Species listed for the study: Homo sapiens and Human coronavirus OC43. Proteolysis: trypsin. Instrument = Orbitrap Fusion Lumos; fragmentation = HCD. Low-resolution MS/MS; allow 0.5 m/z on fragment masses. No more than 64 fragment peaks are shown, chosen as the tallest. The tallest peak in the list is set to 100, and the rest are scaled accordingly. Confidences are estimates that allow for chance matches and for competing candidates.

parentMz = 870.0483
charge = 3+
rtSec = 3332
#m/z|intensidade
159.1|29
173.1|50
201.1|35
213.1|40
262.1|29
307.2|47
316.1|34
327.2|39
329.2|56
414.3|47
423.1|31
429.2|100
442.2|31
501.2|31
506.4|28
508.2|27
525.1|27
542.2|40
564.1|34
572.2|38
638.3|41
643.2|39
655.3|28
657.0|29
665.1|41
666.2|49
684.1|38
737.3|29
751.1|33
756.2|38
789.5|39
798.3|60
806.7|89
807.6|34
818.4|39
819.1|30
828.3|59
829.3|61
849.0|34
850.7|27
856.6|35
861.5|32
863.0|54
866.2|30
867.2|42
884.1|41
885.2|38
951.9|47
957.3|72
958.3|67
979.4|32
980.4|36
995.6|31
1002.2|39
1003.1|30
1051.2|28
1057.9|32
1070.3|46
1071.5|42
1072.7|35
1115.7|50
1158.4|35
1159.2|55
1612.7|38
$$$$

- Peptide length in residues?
  It has 21 residues.

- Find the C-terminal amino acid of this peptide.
  Lysine [K].

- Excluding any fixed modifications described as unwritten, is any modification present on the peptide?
  Yes, as follows: carbamidomethylation on C5 and carbamidomethylation on C20.

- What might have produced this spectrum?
    TVDFC[Carbamidomethyl]NFIPDNSQLEYTQEC[Carbamidomethyl]K | 0.99

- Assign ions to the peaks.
  307.2 is y2 | 564.1 is y4 | 665.1 is y5 | 828.3 is y6 | 957.3 is y7 | 1070.3 is y8 | 643.2 is y10++ | 806.7 is y13++ | 863.0 is y14++ | 201.1 is b2 | 316.1 is b3 | 159.1 is b3++ | 737.3 is b6 | 884.1 is b7 | 173.1 is a2